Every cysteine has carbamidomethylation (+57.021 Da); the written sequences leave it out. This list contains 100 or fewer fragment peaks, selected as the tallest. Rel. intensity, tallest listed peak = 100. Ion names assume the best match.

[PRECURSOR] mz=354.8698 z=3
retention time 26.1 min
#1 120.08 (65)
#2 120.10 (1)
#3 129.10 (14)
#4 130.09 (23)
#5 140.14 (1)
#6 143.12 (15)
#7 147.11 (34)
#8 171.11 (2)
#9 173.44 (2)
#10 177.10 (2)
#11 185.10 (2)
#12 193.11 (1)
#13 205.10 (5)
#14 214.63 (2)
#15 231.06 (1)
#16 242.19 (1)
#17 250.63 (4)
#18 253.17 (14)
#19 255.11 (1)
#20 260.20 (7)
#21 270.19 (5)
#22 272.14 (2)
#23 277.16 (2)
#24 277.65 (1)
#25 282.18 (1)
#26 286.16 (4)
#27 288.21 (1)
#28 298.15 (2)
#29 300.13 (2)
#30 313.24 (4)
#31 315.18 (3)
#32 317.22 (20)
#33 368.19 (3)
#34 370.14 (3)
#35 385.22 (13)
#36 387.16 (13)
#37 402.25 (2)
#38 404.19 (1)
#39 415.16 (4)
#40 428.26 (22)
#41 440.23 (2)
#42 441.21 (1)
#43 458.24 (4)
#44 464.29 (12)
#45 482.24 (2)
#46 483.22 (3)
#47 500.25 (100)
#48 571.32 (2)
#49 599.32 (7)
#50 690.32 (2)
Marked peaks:
* 120.08 = F immonium
* 129.10 = y_1-H2O
* 130.09 = y_1-NH3
* 143.12 = internal GI-CO
* 147.11 = y_1
* 171.11 = internal GI
* 177.10 = internal FG-CO
* 193.11 = b_3^2
* 205.10 = internal FG
* 231.06 = internal DD
* 242.19 = y_2-H2O
* 250.63 = b_4^2
* 253.17 = b_2-NH3
* 260.20 = y_2
* 270.19 = b_2
* 272.14 = internal RD
* 282.18 = y_5^2
* 317.22 = y_3
* 368.19 = b_3-NH3
* 385.22 = b_3
* 387.16 = internal RDD
* 464.29 = y_4
* 482.24 = b_4-H2O
* 483.22 = b_4-NH3
* 500.25 = b_4
* 571.32 = a_5
* 599.32 = b_5
Candidate: IRDDVFGIK
Est. probability: 99%
Also possible: none
Intensity explained: 84%; Backbone bonds with an ion: 7 of 8; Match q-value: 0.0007; From protein: Glucose-1-phosphate adenylyltransferase, GlgD subunit (glgD, D5RDM0)

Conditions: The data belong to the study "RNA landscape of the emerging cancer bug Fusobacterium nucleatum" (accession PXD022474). The sample was prepared from Fusobacterium nucleatum subsp. nucleatum ATCC 23726. Experimental condition: strain: ATCC 23726. The protease here was trypsin. Which instrument and fragmentation? Orbitrap Fusion and HCD.